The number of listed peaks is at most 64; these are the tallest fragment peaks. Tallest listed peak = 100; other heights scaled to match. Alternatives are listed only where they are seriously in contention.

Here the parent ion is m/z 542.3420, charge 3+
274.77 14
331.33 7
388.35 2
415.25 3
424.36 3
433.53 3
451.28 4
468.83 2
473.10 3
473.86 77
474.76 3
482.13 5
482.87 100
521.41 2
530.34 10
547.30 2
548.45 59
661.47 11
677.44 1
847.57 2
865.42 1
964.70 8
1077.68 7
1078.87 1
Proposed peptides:
#1 (+304.21)-GTTITSVLPK(+304.21) - 90%
#2 (+304.21)-IENVTTVLK(+304.21) - 5%
Modifications: a TMTpro tag on the N-terminus and a TMTpro tag on K10
Theoretical neutral mass: 1624.0057 Da
Explained intensity: 94%
Bond coverage: 6 of 9
Residues whose order the peaks leave open: G1-I4
Ions assigned for the leading candidate: y2²⁺ (274.77) | y3²⁺ (331.33) | y5-H2O²⁺ (415.25) | b6²⁺ (433.53) | y1 (451.28) | b7-H2O²⁺ (473.86) | b7²⁺ (482.87) | y2-H2O or b8-H2O²⁺ (530.34) | b3-NH3 (547.30) | y2 (548.45) | y3 (661.47) | b4 (677.44) | y5 (847.57) | b6 (865.42) | b7 (964.70) | b8 (1077.68) | b8+i (1078.87)

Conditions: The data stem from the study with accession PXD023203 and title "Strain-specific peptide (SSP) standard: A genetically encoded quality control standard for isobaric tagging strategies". The sample originates from Mus musculus. Sample conditions: material: liver; mixed channels: liver from 8 mouse strains (129S1/SvImJ, A/J, C57BL/6J, CAST/EiJ, NOD/ShiLtJ, NZO/HlLtJ, PWK/PhJ, WSB/EiJ). Digestion: trypsin. Instrument: Orbitrap Eclipse (fragmentation by CID). Expect fragment mass errors of up to 0.5 m/z.